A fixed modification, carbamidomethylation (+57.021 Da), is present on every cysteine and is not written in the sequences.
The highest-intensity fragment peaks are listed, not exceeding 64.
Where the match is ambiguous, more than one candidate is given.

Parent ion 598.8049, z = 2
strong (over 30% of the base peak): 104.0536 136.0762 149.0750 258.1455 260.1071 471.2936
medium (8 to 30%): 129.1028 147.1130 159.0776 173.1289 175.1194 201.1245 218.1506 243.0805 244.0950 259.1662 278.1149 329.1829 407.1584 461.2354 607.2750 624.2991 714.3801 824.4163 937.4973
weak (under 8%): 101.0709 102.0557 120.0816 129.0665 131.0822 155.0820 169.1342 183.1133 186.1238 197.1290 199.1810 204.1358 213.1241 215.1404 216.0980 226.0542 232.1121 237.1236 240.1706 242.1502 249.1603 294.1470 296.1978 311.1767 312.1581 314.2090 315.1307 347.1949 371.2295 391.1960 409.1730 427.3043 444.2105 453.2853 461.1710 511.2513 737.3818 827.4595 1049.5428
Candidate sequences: {"MQISLYNEAK": "99%"}
Elemental formula: C52H85N13O17S; Theoretical neutral mass: 1195.5907 Da; Mass error: +3.8 ppm; Share of listed intensity explained: 61%; Bond coverage: 8 of 9; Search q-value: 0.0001; Protein match: Uncharacterized protein (HMPREF9195_01048, A0AA87TFA0); Observed mass: 1195.595 Da; Order not shown by the fragments: M1-Q2
Annotation: 101.07 [imm Q], 102.06 [imm E], 104.05 [imm M], 129.10 [y1-H2O], 136.08 [imm Y], 147.11 [y1], 201.12 [y2-NH3], 216.10 [int. NE-CO], 218.15 [y2], 232.11 [a2], 242.15 [int. QI], 243.08 [b2-NH3], 244.10 [int. NE], 260.11 [b2], 278.11 [int. YN], 296.20 [int. ISL-H2O], 314.21 [int. ISL], 315.13 [int. NEA], 329.18 [y3-H2O], 347.19 [y3], 391.20 [int. LYN], 407.16 [int. YNE], 444.21 [y4-NH3], 461.24 [y4], 607.28 [y5-NH3], 624.30 [y5], 737.38 [y6], 824.42 [y7], 937.50 [y8]

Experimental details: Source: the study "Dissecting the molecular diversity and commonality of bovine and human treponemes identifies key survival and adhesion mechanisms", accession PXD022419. Sample conditions: organism: Treponema sp. T19; material: cell pellet. The proteins were cleaved with trypsin. Note that the instrument was Q Exactive.